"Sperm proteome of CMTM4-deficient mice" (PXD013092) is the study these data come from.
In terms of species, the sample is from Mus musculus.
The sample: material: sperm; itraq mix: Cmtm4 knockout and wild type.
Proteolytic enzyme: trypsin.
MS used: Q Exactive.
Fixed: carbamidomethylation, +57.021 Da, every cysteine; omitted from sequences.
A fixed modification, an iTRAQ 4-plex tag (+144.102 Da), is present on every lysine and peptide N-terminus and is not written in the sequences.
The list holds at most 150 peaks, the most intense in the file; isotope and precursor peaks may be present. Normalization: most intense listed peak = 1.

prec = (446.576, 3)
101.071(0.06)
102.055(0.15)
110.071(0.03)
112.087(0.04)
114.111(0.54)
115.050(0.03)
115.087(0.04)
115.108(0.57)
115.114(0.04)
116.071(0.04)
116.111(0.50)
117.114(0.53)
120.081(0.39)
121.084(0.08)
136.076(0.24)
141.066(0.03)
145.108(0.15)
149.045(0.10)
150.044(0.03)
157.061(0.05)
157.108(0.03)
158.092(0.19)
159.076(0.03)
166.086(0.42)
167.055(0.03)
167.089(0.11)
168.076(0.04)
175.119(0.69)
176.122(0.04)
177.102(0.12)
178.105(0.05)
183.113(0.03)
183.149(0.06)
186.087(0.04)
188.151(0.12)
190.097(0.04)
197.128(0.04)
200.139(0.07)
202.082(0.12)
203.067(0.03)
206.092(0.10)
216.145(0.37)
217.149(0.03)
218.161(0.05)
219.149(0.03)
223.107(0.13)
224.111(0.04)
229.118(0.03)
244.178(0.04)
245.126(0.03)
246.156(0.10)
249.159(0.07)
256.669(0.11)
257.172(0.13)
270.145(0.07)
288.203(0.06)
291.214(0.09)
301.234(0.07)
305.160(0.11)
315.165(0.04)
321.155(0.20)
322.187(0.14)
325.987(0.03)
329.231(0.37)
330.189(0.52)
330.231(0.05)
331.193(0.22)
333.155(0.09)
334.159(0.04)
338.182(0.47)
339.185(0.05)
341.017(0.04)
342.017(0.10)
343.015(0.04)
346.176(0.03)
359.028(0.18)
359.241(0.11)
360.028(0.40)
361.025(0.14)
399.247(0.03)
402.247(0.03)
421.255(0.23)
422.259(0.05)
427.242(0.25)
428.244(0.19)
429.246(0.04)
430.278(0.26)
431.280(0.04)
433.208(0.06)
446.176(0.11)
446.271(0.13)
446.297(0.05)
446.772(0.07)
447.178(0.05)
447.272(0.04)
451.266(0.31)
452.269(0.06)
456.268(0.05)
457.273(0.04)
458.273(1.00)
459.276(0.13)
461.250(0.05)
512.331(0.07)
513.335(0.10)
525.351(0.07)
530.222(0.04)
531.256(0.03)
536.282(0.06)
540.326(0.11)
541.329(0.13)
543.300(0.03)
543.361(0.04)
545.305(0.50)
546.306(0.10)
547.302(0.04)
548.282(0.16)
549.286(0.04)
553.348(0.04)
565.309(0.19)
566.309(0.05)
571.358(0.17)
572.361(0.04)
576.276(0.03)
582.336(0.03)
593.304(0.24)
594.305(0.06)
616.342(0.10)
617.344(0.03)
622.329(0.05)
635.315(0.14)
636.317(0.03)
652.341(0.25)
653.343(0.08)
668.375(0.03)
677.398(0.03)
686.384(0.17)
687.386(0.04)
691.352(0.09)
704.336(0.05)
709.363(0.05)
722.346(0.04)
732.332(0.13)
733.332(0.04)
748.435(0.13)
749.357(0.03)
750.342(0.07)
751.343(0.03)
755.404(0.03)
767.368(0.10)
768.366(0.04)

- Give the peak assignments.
  175.119 → y1
338.182 → y2
451.266 → y3
565.309 → y4
652.341 → y5
767.368 → y6
216.145 → b1
329.231 → b2
458.273 → b3
571.358 → b4
686.384 → b5
157.108 → y1-18
158.092 → y1-17
321.155 → y2-17
547.302 → y4-18
548.282 → y4-17
635.315 → y5-17
749.357 → y6-18
750.342 → y6-17
553.348 → b4-18
668.375 → b5-18
755.404 → b6-18
188.151 → a1
301.234 → a2
430.278 → a3
543.361 → a4
202.082 → SN internal
203.067 → DS internal
229.118 → LD internal
315.165 → SNL internal
102.055 → immonium E
112.087 → immonium R-17
136.076 → immonium Y
145.108 → whole tag
114.111 → reporter ion
115.108 → reporter ion
115.114 → reporter ion
116.111 → reporter ion
117.114 → reporter ion
176.122 → y1 13C
217.149 → b1 13C
330.231 → b2 13C
339.185 → y2 13C
431.280 → a3 13C
452.269 → y3 13C
459.276 → b3 13C
549.286 → y4-17 13C
566.309 → y4 13C
572.361 → b4 13C
636.317 → y5-17 13C
653.343 → y5 13C
687.386 → b5 13C
751.343 → y6-17 13C
768.366 → y6 13C

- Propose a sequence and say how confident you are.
  ALELDSNLYR, 0.99

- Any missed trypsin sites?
  Count: 0.